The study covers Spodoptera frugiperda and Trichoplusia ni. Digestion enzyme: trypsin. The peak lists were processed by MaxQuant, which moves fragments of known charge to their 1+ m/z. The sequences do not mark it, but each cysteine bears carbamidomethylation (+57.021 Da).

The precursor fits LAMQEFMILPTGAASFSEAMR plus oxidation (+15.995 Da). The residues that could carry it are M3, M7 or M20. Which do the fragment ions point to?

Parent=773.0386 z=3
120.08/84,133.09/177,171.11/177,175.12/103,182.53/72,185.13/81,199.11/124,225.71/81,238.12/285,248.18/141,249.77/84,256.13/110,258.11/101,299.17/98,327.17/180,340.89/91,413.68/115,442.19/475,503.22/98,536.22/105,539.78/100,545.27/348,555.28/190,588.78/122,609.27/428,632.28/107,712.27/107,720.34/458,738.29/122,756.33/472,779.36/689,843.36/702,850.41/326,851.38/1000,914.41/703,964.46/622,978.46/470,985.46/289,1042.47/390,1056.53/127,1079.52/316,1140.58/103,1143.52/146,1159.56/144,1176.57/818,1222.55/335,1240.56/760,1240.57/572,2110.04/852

The location is M20: LAMQEFMILPTGAASFSEAM(ox)R. Ion evidence (b7 at 851.38, y8 at 914.41 and y12 at 1240.56) fits M20, not M7. With the modification on M20 there is a fit to b7 at 851.38, y8 at 914.41 and y12 at 1240.56; with it on M3 there is not.

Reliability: very high, 99%
Fragment assignments: [(120.08, "immonium F"), (171.11, "internal PT-CO"), (175.12, "y1"), (185.13, "b2"), (199.11, "internal PT"), (238.12, "internal PTG-H2O"), (256.13, "internal PTG"), (258.11, "internal QE"), (327.17, "internal PTGA"), (413.68, "y7-NH3^2"), (536.22, "internal MQEF"), (545.27, "y5-CH4SO"), (609.27, "y5"), (720.34, "b6"), (756.33, "y6"), (779.36, "y7-CH4SO"), (843.36, "y7"), (850.41, "y8-CH4SO"), (851.38, "b7"), (914.41, "y8"), (964.46, "b8"), (978.46, "y10-CH4SO"), (985.46, "y9"), (1042.47, "y10"), (1079.52, "y11-CH4SO"), (1143.52, "y11"), (1176.57, "y12-CH4SO"), (1222.55, "y12-H2O"), (1240.56, "y12")]